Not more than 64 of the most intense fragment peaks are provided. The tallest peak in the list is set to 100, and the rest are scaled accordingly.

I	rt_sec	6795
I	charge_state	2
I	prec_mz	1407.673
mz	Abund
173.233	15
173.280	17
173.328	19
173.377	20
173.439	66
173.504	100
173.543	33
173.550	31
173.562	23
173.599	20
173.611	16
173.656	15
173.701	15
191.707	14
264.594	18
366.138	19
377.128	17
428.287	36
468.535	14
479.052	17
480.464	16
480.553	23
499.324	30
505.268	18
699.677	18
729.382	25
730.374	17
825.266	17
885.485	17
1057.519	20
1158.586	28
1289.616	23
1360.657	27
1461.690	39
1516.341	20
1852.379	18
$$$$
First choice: IVEYLQSYDEITAMTGDGVN[Deamidated]DAPALK
Confidence: very likely
Alternative assignments: n/a
PTMs: deamidation on N20
Calculated monoisotopic mass: 2813.3317 Da
Bond coverage: 10 of 25
Order not fixed by the main ion series: I1-Y4, L5-I11, G16-D17, G18-V19, N20-D21, P23-K26
What each peak is:
- 1461.690: y15
- 428.287: y4
- 499.324: y5
- 1158.586: y12
- 1360.657: y14
- 729.382: y7
- 1289.616: y13
- 1057.519: y11
- 505.268: b4
- 885.485: y9

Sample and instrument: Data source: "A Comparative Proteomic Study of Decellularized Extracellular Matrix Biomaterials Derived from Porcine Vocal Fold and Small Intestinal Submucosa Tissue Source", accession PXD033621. Sample: Sus scrofa. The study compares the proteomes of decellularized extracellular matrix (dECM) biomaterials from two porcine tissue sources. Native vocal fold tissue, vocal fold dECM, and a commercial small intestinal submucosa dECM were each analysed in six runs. Sample details: material: vocal fold; treatment: native (not decellularized). Proteins were proteolysed with trypsin. Tandem mass spectra were obtained on Orbitrap Fusion.